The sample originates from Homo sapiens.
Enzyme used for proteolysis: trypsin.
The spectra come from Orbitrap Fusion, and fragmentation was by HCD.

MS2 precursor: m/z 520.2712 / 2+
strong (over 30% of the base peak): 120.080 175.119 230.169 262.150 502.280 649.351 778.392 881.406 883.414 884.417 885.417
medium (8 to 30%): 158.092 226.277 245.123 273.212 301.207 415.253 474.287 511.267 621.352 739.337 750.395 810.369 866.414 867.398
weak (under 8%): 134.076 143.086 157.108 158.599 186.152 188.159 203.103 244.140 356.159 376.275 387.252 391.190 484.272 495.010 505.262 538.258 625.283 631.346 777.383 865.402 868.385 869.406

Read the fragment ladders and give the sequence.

With a charge of 2+, the precursor at m/z 520.2712 amounts to 1038.528 Da as a neutral molecule.

y series (read from the C-terminus; start 19.018, water plus a proton):
y1 175.119: +156.101 = R
y2 262.150: +87.031 = S
y3 391.190: +129.040 = E
y4 538.258: +147.068 = F
y6 739.337: +201.079 = tentatively N + S, order unknown
MH+ exceeds the last y ion by 300.20, corresponding to A with the terminal +229.16

b ions read from the N-terminal end; the starting point is a proton (1.007):
b1 301.207: +300.200 = A with the terminal +229.16
b2 415.253: +114.046 = N
b3 502.280: +87.027 = S
b4 649.351: +147.071 = F
b5 778.392: +129.041 = E
Taking water and the last b ion from MH+ leaves 243.13 = tentatively R + S, order unknown

Calculated mass 1038.530 Da; matched peptide (+229.16)-ANSFESR.

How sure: 99%
Annotated peaks:
* 262.150 = y2
* 175.119 = y1
* 502.280 = b3
* 120.080 = Imm-F
* 230.169 = cleaved tag
* 778.392 = b5
* 649.351 = b4
* 158.092 = y1-NH3
* 245.123 = y2-NH3
* 621.352 = a4
* 750.395 = a5
* 301.207 = b1
* 415.253 = b2
* 474.287 = a3
* 739.337 = y6
* 273.212 = a1
* 511.267 = p-H2O++
* 484.272 = b3-H2O
* 631.346 = b4-H2O
* 387.252 = a2
* 391.190 = y3
* 538.258 = y4
* 244.140 = y2-H2O
* 157.108 = y1-H2O